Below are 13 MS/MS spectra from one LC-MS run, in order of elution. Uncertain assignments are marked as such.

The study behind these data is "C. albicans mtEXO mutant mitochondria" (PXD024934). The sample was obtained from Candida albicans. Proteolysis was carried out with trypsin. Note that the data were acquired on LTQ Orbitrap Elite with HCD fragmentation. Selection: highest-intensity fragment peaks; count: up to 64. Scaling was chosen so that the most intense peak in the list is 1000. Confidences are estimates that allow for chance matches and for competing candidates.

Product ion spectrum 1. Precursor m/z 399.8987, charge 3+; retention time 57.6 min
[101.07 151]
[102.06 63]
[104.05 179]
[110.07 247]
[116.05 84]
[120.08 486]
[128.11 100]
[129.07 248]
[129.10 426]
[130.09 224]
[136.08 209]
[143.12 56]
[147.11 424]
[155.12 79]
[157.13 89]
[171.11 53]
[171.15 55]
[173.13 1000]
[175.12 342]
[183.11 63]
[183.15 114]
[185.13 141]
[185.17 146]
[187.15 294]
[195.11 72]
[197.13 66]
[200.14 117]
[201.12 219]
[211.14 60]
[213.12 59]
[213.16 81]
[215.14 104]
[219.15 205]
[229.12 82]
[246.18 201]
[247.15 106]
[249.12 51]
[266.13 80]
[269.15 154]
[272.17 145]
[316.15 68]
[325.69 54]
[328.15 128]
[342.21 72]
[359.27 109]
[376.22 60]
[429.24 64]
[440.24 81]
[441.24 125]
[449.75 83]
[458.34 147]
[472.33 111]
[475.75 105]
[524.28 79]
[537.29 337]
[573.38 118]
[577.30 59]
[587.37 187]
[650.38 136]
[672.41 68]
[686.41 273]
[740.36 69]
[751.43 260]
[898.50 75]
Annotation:
m/z 175.12: y1+
m/z 272.17: y2+
m/z 537.29: y4+
m/z 269.15: y4++
m/z 650.38: y5+
m/z 325.69: y5++
m/z 751.43: y6+
m/z 376.22: y6++
m/z 898.50: y7+
m/z 449.75: y7++
m/z 201.12: b2+
m/z 441.24: y7-NH3++
m/z 183.11: b2-H2O+
m/z 173.13: a2+
m/z 101.07: imm(Q)
m/z 110.07: imm(H)
m/z 120.08: imm(F)
Sequences that fit:
  TVVFTIHQPR - firm

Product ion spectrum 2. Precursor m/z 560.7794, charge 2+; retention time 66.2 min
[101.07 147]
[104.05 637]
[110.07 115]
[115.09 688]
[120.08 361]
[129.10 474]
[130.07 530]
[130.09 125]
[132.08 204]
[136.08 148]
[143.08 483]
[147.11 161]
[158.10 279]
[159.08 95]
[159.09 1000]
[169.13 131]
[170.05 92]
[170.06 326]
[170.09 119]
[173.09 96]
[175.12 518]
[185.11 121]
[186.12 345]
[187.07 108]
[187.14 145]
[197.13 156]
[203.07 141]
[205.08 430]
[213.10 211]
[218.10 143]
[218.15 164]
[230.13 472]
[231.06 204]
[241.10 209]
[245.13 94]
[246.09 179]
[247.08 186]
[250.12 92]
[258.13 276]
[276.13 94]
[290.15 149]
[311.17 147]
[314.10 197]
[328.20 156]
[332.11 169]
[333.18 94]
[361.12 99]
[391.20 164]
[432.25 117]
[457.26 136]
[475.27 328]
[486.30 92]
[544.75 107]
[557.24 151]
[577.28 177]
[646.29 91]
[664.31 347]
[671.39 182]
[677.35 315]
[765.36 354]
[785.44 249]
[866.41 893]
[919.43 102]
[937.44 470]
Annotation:
m/z 205.08: y2+
m/z 646.29: y6+
m/z 143.08: b2+
m/z 328.20: b4+
m/z 475.27: b5+
m/z 671.39: b7+
m/z 785.44: b8+
m/z 187.07: y2-H2O+
m/z 311.17: b4-NH3+
m/z 457.26: b5-H2O+
m/z 115.09: a2+
m/z 361.12: int. NMD
m/z 557.24: int. PVNMD
m/z 104.05: imm(M)
m/z 120.08: imm(F)
Sequences that fit:
  AAGKFPVNMDA - firm

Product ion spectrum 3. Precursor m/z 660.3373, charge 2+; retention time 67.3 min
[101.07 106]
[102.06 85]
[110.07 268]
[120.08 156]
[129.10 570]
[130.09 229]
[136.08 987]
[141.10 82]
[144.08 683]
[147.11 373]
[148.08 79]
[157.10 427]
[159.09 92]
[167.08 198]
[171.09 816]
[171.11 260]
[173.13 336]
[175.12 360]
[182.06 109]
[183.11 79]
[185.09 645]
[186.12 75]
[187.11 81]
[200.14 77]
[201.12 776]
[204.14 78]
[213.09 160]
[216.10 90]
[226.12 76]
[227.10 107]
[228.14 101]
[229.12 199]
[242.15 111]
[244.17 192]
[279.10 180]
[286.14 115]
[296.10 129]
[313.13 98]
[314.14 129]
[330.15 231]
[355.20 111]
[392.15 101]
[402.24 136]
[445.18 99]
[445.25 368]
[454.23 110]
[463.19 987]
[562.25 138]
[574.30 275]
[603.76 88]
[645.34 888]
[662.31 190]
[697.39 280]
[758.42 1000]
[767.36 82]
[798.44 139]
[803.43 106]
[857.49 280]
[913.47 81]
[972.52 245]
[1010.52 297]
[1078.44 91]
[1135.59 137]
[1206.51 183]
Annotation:
m/z 147.11: y1+
m/z 229.12: b2+
m/z 129.10: y1-H2O+
m/z 130.09: y1-NH3+
m/z 201.12: a2+
m/z 101.07: imm(Q)
m/z 102.06: imm(E)
Sequences that fit:
  DISQESATELVK - tentative

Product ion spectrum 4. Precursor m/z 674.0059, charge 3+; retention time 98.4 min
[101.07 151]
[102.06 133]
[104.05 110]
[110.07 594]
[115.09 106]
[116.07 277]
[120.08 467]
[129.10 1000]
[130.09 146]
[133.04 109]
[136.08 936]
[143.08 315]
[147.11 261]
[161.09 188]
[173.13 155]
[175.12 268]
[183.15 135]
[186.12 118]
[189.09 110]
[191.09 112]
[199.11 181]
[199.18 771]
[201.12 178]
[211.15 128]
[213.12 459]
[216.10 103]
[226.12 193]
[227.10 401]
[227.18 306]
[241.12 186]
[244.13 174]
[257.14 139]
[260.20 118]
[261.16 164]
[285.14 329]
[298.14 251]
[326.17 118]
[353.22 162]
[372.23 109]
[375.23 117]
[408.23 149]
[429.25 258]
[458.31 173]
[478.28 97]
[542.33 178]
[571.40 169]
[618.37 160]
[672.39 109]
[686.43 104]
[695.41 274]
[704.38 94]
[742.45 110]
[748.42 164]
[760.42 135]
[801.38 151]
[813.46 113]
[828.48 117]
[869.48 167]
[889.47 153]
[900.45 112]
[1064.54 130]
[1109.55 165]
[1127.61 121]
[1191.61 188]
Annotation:
m/z 147.11: y1+
m/z 261.16: y2+
m/z 408.23: y3+
m/z 618.37: y5+
m/z 227.18: b2+
m/z 129.10: y1-H2O+
m/z 130.09: y1-NH3+
m/z 244.13: y2-NH3+
m/z 199.18: a2+
m/z 101.07: imm(Q)
m/z 104.05: imm(M)
m/z 110.07: imm(H)
m/z 120.08: imm(F)
Sequences that fit:
  LLSMTNFNQDHTPIFNK - good

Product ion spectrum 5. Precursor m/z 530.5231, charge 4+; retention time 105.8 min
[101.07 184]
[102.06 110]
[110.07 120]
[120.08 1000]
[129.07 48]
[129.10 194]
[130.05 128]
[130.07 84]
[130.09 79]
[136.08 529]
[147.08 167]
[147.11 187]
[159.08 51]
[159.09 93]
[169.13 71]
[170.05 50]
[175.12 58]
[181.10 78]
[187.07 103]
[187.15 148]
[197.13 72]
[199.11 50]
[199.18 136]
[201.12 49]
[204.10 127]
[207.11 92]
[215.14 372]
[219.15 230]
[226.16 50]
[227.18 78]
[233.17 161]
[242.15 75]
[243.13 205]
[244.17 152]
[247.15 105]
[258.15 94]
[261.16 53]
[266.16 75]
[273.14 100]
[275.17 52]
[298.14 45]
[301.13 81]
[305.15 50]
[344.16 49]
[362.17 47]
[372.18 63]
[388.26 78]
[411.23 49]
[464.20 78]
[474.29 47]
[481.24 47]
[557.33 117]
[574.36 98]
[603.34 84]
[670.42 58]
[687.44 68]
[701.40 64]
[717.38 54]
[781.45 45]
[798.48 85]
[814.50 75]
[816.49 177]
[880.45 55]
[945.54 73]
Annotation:
m/z 147.11: y1+
m/z 244.17: y2+
m/z 301.13: b2+
m/z 464.20: b3+
m/z 129.10: y1-H2O+
m/z 130.09: y1-NH3+
m/z 226.16: y2-H2O+
m/z 474.29: y8-H2O++
m/z 603.34: y10-NH3++
m/z 273.14: a2+
m/z 481.24: int. TELH
m/z 101.07: imm(Q)
m/z 102.06: imm(E)
m/z 110.07: imm(H)
m/z 120.08: imm(F)
m/z 136.08: imm(Y)
m/z 159.09: imm(W)
Sequences that fit:
  NWYAQSFQELTELHKPK - good

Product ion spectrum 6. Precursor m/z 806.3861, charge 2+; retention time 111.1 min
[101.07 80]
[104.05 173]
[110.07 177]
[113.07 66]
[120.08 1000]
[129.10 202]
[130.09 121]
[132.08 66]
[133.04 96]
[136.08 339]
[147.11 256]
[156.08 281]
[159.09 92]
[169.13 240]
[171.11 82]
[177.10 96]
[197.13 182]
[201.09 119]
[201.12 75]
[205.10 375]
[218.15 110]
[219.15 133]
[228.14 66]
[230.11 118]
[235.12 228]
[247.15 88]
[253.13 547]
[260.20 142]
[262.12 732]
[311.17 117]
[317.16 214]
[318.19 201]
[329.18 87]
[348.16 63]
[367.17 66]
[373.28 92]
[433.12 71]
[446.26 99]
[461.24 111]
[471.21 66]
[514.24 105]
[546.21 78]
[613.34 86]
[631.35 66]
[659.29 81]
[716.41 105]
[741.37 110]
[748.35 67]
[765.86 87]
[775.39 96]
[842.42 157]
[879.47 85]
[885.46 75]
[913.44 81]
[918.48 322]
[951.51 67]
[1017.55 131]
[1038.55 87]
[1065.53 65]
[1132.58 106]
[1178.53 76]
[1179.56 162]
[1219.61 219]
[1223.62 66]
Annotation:
m/z 147.11: y1+
m/z 260.20: y2+
m/z 373.28: y3+
m/z 918.48: y8+
m/z 1017.55: y9+
m/z 1132.58: y10+
m/z 1219.61: y11+
m/z 205.10: b2+
m/z 262.12: b3+
m/z 129.10: y1-H2O+
m/z 130.09: y1-NH3+
m/z 177.10: a2+
m/z 433.12: int. SDDD
m/z 104.05: imm(M)
m/z 120.08: imm(F)
Sequences that fit:
  FGGMSDVSDDDLLLK - firm
Looks chimeric with: FGLLNDAYNGVVEAK, charge 2, m/z 805.42; its peaks: y2+ 218.15, b3+ 318.19, y4+ 446.26, y8+ 879.47, y10+ 1065.53

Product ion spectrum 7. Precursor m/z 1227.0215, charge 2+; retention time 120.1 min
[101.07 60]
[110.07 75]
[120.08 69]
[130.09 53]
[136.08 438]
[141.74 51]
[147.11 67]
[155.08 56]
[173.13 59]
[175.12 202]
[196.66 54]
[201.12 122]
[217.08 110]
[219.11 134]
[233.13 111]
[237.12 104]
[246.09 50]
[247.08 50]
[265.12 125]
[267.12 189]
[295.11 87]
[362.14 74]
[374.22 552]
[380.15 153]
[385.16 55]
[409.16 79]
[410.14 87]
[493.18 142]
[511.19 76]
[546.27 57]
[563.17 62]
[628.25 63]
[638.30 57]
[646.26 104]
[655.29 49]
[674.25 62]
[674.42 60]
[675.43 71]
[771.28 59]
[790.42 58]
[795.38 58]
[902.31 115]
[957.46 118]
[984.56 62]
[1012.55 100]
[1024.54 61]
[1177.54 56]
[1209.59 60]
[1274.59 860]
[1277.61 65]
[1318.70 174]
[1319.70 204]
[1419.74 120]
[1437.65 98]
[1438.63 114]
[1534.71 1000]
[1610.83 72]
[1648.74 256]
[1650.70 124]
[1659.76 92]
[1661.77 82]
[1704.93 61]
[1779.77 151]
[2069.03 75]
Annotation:
m/z 175.12: y1+
m/z 374.22: y4+
m/z 546.27: y6+
m/z 957.46: y9+
m/z 1177.54: y11+
m/z 1274.59: y12+
m/z 1437.65: y13+
m/z 1534.71: y14+
m/z 1648.74: y15+
m/z 1779.77: y16+
m/z 295.11: b2+
m/z 410.14: b3+
m/z 511.19: b4+
m/z 674.25: b5+
m/z 493.18: b4-H2O+
m/z 902.31: b7-NH3+
m/z 267.12: a2+
m/z 646.26: a5+
m/z 155.08: int. PG
m/z 217.08: int. DT
m/z 237.12: int. TY-CO
m/z 246.09: int. MN
m/z 247.08: int. MD
m/z 265.12: int. TY
m/z 362.14: int. DTY-H2O
m/z 380.15: int. DTY
m/z 409.16: int. YMN
m/z 120.08: imm(F)
m/z 136.08: imm(Y)
Sequences that fit:
  YMDTYMNPYPGYYFTGDGAAR - firm

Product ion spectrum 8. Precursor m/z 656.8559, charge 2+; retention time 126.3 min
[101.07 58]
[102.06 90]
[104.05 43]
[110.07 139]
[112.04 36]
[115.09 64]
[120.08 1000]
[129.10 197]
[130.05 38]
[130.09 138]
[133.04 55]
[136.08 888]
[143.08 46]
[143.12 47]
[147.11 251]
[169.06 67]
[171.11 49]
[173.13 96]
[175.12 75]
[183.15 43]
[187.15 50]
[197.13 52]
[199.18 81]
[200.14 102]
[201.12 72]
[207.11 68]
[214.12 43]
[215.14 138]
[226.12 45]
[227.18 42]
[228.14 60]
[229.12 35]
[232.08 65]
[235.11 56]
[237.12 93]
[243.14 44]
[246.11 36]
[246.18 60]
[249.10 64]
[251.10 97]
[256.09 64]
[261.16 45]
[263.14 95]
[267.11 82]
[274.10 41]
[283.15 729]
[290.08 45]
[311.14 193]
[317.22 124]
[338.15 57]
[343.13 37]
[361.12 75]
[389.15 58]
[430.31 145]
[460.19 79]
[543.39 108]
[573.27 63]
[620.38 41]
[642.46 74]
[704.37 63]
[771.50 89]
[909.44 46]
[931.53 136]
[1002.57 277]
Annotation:
m/z 147.11: y1+
m/z 317.22: y3+
m/z 430.31: y4+
m/z 543.39: y5+
m/z 642.46: y6+
m/z 771.50: y7+
m/z 931.53: y8+
m/z 1002.57: y9+
m/z 311.14: b2+
m/z 129.10: y1-H2O+
m/z 130.09: y1-NH3+
m/z 283.15: a2+
m/z 143.12: int. LG-CO
m/z 171.11: int. LG
m/z 199.18: int. LL-CO
m/z 201.12: int. EV-CO
m/z 207.11: int. YA-CO
m/z 227.18: int. LL
m/z 229.12: int. EV
m/z 232.08: int. AC(cam)
m/z 235.11: int. YA
m/z 290.08: int. C(cam)E
m/z 361.12: int. AC(cam)E
m/z 389.15: int. C(cam)EV
m/z 460.19: int. AC(cam)EV
m/z 102.06: imm(E)
m/z 120.08: imm(F)
m/z 133.04: imm(C(cam))
m/z 136.08: imm(Y)
Sequences that fit:
  FYAC(cam)EVLLGLK - firm

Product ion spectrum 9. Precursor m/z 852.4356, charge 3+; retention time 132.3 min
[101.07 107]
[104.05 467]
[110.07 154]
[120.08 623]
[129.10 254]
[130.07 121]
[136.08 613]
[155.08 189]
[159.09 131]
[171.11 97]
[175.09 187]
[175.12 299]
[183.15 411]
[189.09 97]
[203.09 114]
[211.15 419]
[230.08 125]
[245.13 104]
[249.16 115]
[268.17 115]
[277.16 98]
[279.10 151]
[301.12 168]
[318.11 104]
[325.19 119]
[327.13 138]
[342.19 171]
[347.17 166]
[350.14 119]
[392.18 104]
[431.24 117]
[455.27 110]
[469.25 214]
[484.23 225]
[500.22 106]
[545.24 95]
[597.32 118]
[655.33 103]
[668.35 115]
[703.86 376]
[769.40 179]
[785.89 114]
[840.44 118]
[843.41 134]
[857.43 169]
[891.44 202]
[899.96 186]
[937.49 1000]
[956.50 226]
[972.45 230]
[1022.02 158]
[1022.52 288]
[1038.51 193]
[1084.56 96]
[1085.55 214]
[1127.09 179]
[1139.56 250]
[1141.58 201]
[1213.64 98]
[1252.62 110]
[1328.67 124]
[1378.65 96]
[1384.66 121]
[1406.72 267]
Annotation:
m/z 175.12: y1+
m/z 431.24: y5+
m/z 655.33: y7+
m/z 857.43: y9+
m/z 972.45: y10+
m/z 1085.55: y11+
m/z 1213.64: y12+
m/z 1328.67: y13+
m/z 785.89: y15++
m/z 843.41: y16++
m/z 899.96: y17++
m/z 956.50: y18++
m/z 1022.02: y19++
m/z 1127.09: y21++
m/z 189.09: b2+
m/z 325.19: int. NPL
m/z 342.19: int. PLM
m/z 455.27: int. PLML
m/z 104.05: imm(M)
m/z 110.07: imm(H)
m/z 1022.52: y19++ M+1
Sequences that fit:
  TSNPLMLIDEIDKLDTTSHGGAAR - firm
Looks chimeric with: MADNLADYLYDQGFPATAIHGDR, charge 3, m/z 852.06; its peaks: b2+ 203.09, b3+ 318.11, y3+ 347.17, y4+ 484.23, y5+ 597.32, y6+ 668.35, y7+ 769.40, y8+ 840.44, y9+ 937.49, y10+ 1084.56, y11+ 1141.58

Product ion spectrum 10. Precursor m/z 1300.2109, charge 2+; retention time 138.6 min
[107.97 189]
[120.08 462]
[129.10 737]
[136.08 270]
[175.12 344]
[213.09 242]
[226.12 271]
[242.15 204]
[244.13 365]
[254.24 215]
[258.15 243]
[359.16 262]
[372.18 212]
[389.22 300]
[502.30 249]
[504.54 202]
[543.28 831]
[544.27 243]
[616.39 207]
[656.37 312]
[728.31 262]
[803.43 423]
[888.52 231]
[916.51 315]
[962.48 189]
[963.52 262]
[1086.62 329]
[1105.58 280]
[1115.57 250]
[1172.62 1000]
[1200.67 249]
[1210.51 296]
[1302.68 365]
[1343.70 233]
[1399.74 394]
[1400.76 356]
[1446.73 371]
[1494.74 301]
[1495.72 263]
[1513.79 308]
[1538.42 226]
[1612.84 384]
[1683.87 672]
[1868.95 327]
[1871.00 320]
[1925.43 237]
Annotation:
m/z 389.22: y3+
m/z 502.30: y4+
m/z 1172.62: y10+
m/z 1399.74: y13+
m/z 1513.79: y14+
m/z 1612.84: y15+
m/z 1683.87: y16+
m/z 543.28: b5+
m/z 656.37: b6+
m/z 803.43: b7+
m/z 916.51: b8+
m/z 1086.62: b10+
m/z 1200.67: b11+
m/z 129.10: y1-H2O+
m/z 258.15: y2-NH3+
m/z 372.18: y3-NH3+
m/z 963.52: y18-H2O++
m/z 888.52: a8+
m/z 244.13: int. DK
m/z 359.16: int. DKD
m/z 120.08: imm(F)
Sequences that fit:
  ALDKDIFLAVNGGIPETTELLNQK - good

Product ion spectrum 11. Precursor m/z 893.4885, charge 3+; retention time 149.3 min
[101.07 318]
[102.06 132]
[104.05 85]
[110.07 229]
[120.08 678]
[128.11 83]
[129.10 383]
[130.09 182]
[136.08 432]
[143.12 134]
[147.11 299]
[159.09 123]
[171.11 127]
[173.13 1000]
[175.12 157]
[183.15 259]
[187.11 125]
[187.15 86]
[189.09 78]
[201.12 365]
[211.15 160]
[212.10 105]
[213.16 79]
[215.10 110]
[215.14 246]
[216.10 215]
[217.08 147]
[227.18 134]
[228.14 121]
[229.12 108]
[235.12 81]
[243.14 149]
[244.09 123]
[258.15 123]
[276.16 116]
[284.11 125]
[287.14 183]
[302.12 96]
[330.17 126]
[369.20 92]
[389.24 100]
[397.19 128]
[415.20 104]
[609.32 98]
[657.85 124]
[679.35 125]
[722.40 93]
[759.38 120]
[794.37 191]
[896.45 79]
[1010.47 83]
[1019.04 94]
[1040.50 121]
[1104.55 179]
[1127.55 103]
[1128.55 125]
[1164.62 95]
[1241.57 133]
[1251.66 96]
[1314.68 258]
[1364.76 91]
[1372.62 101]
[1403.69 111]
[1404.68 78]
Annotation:
m/z 147.11: y1+
m/z 276.16: y2+
m/z 389.24: y3+
m/z 1104.55: y9+
m/z 609.32: y10++
m/z 1314.68: y11+
m/z 657.85: y11++
m/z 201.12: b2+
m/z 1364.76: b12+
m/z 129.10: y1-H2O+
m/z 130.09: y1-NH3+
m/z 258.15: y2-H2O+
m/z 173.13: a2+
m/z 330.17: int. TDI
m/z 101.07: imm(Q)
m/z 102.06: imm(E)
m/z 110.07: imm(H)
m/z 120.08: imm(F)
Sequences that fit:
  TVTDILPHFVQLPIEEQDTLIEK - good

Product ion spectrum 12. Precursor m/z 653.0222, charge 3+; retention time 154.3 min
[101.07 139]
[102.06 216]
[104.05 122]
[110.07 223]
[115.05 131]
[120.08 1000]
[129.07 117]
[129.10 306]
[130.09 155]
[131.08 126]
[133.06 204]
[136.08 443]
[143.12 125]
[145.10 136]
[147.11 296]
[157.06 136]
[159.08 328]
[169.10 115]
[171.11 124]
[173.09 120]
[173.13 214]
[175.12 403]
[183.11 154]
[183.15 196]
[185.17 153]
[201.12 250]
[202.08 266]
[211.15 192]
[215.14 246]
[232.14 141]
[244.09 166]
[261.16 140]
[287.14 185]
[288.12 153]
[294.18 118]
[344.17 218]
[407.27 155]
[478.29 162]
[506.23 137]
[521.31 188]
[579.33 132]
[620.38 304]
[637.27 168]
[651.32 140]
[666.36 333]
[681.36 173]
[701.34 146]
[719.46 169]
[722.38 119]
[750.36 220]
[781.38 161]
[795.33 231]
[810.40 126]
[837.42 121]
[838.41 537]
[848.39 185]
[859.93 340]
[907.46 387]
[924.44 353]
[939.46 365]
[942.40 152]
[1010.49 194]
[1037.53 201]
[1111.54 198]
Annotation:
m/z 147.11: y1+
m/z 294.18: y2+
m/z 651.32: y5+
m/z 837.42: y7+
m/z 924.44: y8+
m/z 1037.53: y9+
m/z 202.08: b2+
m/z 722.38: b7+
m/z 129.10: y1-H2O+
m/z 130.09: y1-NH3+
m/z 506.23: y4-NH3+
m/z 666.36: y12-H2O++
m/z 407.27: int. PPIV
m/z 521.31: int. PPIVN
m/z 620.38: int. PPIVNV
m/z 101.07: imm(Q)
m/z 120.08: imm(F)
Sequences that fit:
  SNPPIVNVVISSVQDNFK - firm
Looks chimeric with: TGEAFMIVTATGDSTFVGR, charge 3, m/z 653.99; its peaks: b2+ 159.08, y1+ 175.12, y2+ 232.14, b3+ 288.12, y5+ 579.33, b6+ 637.27, y8+ 838.41, y9+ 939.46, y10+ 1010.49, y11+ 1111.54

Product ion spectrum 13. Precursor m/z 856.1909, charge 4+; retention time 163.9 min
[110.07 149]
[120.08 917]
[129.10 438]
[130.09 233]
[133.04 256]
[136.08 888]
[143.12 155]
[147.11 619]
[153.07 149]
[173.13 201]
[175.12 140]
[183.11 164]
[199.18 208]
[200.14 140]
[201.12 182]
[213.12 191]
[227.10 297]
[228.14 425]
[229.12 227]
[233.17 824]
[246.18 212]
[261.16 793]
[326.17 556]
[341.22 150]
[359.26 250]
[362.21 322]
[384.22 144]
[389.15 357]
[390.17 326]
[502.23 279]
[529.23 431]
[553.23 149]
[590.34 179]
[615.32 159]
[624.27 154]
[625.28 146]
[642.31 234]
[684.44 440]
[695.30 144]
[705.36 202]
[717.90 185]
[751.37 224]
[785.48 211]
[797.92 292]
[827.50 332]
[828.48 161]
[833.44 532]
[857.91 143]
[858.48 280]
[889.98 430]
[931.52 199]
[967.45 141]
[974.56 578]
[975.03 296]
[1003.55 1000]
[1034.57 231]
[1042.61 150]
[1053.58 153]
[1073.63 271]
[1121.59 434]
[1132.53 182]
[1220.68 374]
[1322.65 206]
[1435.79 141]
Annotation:
m/z 147.11: y1+
m/z 246.18: y2+
m/z 359.26: y3+
m/z 684.44: y6+
m/z 785.48: y7+
m/z 1042.61: y10+
m/z 590.34: y11++
m/z 717.90: y14++
m/z 797.92: y15++
m/z 833.44: y16++
m/z 889.98: y17++
m/z 975.03: y19++
m/z 1003.55: y20++
m/z 261.16: b2+
m/z 362.21: b3+
m/z 751.37: b6+
m/z 129.10: y1-H2O+
m/z 130.09: y1-NH3+
m/z 967.45: b8-H2O+
m/z 233.17: a2+
m/z 173.13: int. TV-CO
m/z 183.11: int. TV-H2O
m/z 201.12: int. TV
m/z 227.10: int. PE
m/z 228.14: int. GGI
m/z 229.12: int. LD
m/z 326.17: int. PLD
m/z 341.22: int. GGII
m/z 390.17: int. PEY
m/z 553.23: int. PEYY
m/z 624.27: int. PEYYA
m/z 695.30: int. PEYYAA
m/z 110.07: imm(H)
m/z 120.08: imm(F)
m/z 133.04: imm(C(cam))
m/z 136.08: imm(Y)
Sequences that fit:
  LFTPEYYAAC(cam)TVGGIIAC(cam)GPTHSAVTPLDLVK - firm